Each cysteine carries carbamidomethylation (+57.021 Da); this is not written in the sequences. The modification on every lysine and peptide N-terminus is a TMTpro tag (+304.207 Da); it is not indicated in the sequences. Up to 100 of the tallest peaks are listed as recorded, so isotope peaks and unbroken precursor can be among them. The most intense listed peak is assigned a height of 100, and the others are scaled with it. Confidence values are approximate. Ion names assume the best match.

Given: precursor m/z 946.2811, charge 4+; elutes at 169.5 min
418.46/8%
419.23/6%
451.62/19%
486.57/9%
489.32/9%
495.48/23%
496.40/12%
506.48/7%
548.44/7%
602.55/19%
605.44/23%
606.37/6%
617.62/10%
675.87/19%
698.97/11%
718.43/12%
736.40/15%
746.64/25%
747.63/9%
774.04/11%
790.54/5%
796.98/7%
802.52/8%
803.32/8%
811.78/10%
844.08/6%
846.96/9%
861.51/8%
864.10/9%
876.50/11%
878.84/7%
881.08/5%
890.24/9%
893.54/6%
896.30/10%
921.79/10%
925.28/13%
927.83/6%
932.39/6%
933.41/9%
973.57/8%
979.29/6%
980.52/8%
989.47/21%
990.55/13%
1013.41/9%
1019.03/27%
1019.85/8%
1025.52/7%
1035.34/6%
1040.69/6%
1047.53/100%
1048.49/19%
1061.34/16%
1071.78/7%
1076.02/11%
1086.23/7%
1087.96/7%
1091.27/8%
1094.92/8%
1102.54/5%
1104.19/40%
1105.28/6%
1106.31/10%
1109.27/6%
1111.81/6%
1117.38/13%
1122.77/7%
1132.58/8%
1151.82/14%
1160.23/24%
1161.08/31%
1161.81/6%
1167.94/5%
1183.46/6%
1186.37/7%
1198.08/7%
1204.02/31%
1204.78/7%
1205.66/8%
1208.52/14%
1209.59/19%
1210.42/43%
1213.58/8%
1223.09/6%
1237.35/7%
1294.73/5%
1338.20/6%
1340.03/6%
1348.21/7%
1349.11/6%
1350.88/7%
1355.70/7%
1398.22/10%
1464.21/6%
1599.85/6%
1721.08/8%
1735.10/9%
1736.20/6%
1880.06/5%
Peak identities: {"418.46": "b1", "451.62": "y1", "495.48": "b6^2+", "617.62": "b3", "736.40": "y14^3+", "746.64": "b4", "747.63": "b4 iso1", "774.04": "y15^3+", "811.78": "y16^3+", "876.50": "y9^2+", "1019.03": "y12^2+", "1047.53": "y13^2+", "1071.78": "b7-NH3", "1094.92": "y14-H2O^2+", "1160.23": "y15^2+", "1204.02": "b8", "1338.20": "y6", "1348.21": "y18^2+", "1350.88": "b9"}
Rank 1: LAQENEVDFILLGGDLFHENKPSRK, probability 0.99
Modifications: only the fixed ones; Formula: C152[13C]21H276N38[15N]6O49; Calculated mass: 3781.0984 Da; Bonds covered: 14 of 24; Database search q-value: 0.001; Protein's organism: Homo sapiens; Measured neutral mass: 3781.095 Da

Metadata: Species of origin: Homo sapiens. Conditions of this sample: strain: HEK293T; material: cell lysate, soluble fraction after heating; treatment: thermal gradient 42-62 °C (PISA). Proteolysis: trypsin. Fragmentation: CID; instrument: Orbitrap Eclipse. Low-resolution MS/MS; allow 0.5 m/z on fragment masses.